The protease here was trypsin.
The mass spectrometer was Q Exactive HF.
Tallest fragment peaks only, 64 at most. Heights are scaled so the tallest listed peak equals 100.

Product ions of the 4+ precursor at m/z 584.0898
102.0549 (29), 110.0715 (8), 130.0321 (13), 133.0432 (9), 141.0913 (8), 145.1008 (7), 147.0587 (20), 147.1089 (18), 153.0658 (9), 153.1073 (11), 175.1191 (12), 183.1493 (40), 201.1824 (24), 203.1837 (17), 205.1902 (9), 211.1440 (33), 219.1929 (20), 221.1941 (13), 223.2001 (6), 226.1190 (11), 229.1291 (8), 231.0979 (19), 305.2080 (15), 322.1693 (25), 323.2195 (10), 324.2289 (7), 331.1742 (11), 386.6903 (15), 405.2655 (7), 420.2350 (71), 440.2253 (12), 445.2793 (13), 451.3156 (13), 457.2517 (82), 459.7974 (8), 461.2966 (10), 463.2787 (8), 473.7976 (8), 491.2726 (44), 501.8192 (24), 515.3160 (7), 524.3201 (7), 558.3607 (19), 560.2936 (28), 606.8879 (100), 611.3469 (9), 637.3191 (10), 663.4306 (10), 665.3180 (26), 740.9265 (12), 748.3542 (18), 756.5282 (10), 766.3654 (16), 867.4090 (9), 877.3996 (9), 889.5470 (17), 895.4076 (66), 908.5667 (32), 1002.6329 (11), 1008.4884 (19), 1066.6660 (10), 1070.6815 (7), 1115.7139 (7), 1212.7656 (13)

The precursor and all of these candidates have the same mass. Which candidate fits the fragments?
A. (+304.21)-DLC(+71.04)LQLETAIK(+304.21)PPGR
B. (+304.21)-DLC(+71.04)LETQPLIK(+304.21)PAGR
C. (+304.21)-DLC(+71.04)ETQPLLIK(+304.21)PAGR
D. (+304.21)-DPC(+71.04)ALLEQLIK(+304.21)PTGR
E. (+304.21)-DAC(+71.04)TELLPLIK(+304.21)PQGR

Pick E, (+304.21)-DAC(+71.04)TELLPLIK(+304.21)PQGR.

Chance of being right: 0.90
Interpreted peaks: y1 +R = 175.1191, y4 +PQG = 457.2517, y4²⁺ = 229.1291, y5 +K(+304.21) = 889.5470, y5²⁺ = 445.2793, y6 +I = 1002.6329, y6²⁺ = 501.8192, y7 +L = 1115.7139, y7²⁺ = 558.3607, y8 +P = 1212.7656, y8²⁺ = 606.8879, y9²⁺ +L = 663.4306, b1 +(+304.21)-D = 420.2350, b2 +A = 491.2726, b3 +C(+71.04) = 665.3180, b4 +T = 766.3654, b5 +E = 895.4076, b6 +L = 1008.4884, y4-NH3 = 440.2253, b4-H2O = 748.3542, b5-H2O = 877.3996, a2 = 463.2787, a3 = 637.3191, a5 = 867.4090, LP-CO internal = 183.1493, LP internal = 211.1440, PQ internal = 226.1190, TE internal = 231.0979, LLP internal = 324.2289, PLIK(+304.21) internal = 756.5282, imm(E) = 102.0549